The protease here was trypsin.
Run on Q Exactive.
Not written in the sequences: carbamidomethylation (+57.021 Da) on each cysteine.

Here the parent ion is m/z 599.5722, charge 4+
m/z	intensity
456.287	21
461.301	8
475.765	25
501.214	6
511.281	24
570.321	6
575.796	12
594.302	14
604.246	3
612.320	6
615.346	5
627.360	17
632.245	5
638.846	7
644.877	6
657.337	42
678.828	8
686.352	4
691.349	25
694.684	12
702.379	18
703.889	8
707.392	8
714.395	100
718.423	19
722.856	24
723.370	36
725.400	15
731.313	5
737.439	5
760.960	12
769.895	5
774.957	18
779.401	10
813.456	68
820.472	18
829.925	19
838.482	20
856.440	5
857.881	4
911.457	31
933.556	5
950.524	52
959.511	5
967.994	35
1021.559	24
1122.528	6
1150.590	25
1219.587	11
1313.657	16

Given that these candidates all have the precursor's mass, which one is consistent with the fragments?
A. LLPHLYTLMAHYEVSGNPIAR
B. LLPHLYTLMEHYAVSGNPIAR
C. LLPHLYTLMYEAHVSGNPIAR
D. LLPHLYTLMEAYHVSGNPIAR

C (LLPHLYTLMYEAHVSGNPIAR). Counting the matched b and y ions gives 14 for A, 14 for B, 21 for C and 17 for D.

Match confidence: 0.99
Fragment annotation:
- y4, 456.287
- y9++, 475.765
- int. YEAH, 501.214
- y10++, 511.281
- y11++, 575.796
- int. PHLYT, 612.320
- y6, 627.360
- y12++, 657.337
- y18+++, 691.349
- y7, 714.395
- y13++, 722.856
- b12++, 723.370
- int. PHLYTL, 725.400
- b6, 737.439
- y14++, 779.401
- y8, 813.456
- b7-H2O, 820.472
- y15++, 829.925
- b7, 838.482
- y16++, 911.457
- b8-H2O, 933.556
- y9, 950.524
- y17++, 967.994
- y10, 1021.559
- y11, 1150.590
- y12, 1313.657